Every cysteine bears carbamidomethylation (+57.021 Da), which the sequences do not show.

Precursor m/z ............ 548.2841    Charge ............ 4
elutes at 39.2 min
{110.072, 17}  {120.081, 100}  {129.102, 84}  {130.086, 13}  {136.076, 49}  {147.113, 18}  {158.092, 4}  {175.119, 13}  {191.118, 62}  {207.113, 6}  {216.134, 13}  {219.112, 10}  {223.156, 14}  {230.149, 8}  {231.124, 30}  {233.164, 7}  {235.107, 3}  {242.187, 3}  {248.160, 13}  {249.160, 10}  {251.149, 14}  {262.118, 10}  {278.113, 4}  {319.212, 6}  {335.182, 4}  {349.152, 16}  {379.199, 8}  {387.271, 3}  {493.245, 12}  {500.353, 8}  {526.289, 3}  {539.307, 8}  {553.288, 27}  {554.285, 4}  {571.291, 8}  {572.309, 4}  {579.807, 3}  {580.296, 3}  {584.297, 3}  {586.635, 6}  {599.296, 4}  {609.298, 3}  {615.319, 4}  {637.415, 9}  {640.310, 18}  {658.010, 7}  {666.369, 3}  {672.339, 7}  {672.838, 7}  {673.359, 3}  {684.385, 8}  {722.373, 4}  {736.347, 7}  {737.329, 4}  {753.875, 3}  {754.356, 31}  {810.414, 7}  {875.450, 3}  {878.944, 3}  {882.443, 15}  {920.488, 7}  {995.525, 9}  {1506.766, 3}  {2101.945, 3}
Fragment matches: 147.113 -> y1 +K; 248.160 -> y2 +T; 379.199 -> y3 +M; 493.245 -> y4 +N; 640.310 -> y5 +F; 754.356 -> y6 +N; 882.443 -> y7 +K; 995.525 -> y8 +L; 579.807 -> y9++ +Y; 615.319 -> y10++ +A; 672.339 -> y11++ +N; 1506.766 -> y12 +Y; 753.875 -> y12++; 810.414 -> y13++ +I; 878.944 -> y14++ +H; 658.010 -> y16+++ +SK; 219.112 -> b2 +AF; 571.291 -> b5 +SKH; 684.385 -> b6 +I; 129.102 -> y1-H2O; 130.086 -> y1-NH3; 230.149 -> y2-H2O; 736.347 -> y6-H2O; 737.329 -> y6-NH3; 553.288 -> b5-H2O; 666.369 -> b6-H2O; 191.118 -> a2; 207.113 -> int FS-CO; 216.134 -> int SK; 223.156 -> int HI-CO; 235.107 -> int FS; 242.187 -> int LK; 251.149 -> int HI; 262.118 -> int NF; 278.113 -> int YN; 349.152 -> int YNA; 110.072 -> imm. H; 120.081 -> imm. F; 136.076 -> imm. Y; 672.838 -> y11++ iso1
What it could be:
* AFSKHIYNAYLKNFNMTK (confidence 99%)
Mods: none
Formula: C102H152N26O26S
Theoretical neutral mass: 2189.1092 Da
Explained intensity: 81%
Neutral mass: 2189.107 Da

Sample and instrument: Sample species: Homo sapiens. Proteins were proteolysed with trypsin. How were the ions fragmented? By HCD.